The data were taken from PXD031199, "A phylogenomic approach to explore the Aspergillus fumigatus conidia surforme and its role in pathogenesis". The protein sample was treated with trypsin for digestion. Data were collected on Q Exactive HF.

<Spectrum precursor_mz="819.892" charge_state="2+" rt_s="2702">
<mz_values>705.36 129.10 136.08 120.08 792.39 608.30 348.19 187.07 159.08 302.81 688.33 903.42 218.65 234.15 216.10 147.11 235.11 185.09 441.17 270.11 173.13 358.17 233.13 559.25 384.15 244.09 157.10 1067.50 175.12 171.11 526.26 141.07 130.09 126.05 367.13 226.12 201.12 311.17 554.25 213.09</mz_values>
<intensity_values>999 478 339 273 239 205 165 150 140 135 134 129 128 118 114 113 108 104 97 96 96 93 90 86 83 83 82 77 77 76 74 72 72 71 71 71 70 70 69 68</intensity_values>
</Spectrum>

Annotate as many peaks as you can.
* 147.11 = y1 +K
* 234.15 = y2 +S
* 348.19 = y3 +N
* 608.30 = y5 +PY
* 705.36 = y6 +P
* 792.39 = y7 +S
* 1067.50 = y9 +FQ
* 244.09 = b3 +GGE
* 129.10 = y1-H2O
* 130.09 = y1-NH3
* 688.33 = y6-NH3
* 903.42 = y8-NH3
* 384.15 = b5-H2O
* 441.17 = b6-H2O
* 554.25 = b7-H2O
* 216.10 = a3
* 141.07 = int(GT-H2O)
* 157.10 = int(SP-CO)
* 159.08 = int(GT)
* 171.11 = int(GL)
* 185.09 = int(SP)
* 187.07 = int(GE)
* 559.25 = int(PPYNS)
* 120.08 = Imm-F
* 136.08 = Imm-Y

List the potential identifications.
GGEGTGLFQSPPYNSK (confidence 0.99)

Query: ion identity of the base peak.
The ion observed at m/z 705.36 is y6. It represents the last 6 residues (PPYNSK), charge 1+.

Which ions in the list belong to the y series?
y1, y2, y3, y5, y6, y7 and y9.